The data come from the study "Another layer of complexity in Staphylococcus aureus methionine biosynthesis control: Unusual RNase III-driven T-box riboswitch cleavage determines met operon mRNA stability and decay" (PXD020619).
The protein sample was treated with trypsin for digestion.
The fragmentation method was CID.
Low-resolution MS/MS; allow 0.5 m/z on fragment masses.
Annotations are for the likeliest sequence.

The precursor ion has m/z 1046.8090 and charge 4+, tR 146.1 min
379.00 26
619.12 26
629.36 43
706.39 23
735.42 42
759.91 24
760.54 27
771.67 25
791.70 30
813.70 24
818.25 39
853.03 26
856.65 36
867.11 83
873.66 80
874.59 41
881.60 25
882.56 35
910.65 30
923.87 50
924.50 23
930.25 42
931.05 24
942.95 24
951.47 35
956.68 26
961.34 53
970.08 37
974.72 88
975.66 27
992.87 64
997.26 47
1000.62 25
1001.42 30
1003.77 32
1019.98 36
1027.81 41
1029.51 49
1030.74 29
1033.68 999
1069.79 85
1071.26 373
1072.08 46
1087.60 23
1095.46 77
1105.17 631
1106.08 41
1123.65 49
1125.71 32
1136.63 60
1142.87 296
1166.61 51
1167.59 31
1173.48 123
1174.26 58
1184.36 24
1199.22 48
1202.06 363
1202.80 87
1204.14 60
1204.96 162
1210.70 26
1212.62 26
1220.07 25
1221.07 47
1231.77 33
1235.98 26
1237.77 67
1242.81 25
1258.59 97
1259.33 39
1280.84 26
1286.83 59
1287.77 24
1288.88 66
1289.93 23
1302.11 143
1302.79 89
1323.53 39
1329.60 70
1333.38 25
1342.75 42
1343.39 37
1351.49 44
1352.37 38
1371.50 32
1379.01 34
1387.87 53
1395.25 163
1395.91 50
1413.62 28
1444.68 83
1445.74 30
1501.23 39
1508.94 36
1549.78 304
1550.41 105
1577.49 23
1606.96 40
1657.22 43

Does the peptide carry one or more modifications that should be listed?
No modification to report.

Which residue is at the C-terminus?
R (arginine).

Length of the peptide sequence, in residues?
It contains 40 residues.

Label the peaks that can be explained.
629.36 (y5), 867.11 (y16(2+)), 1173.48 (y22(2+)), 1202.06 (y23(2+)), 1258.59 (y24(2+)), 1302.11 (y25(2+)), 1444.68 (y28(2+)), 1549.78 (y30(2+)), 1033.68 (y30(3+)), 1071.26 (y31(3+)), 873.66 (b8), 974.72 (b9), 1087.60 (b10), 874.59 (b8+i), 975.66 (b9+i)

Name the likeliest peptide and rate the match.
  AQQFVDALTLPLVSVSLGGVETILSHPATMSHAALPEEVR [0.98]

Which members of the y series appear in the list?
y5, y16, y22, y23, y24, y25, y28, y30 and y31.

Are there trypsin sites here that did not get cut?
Zero missed sites.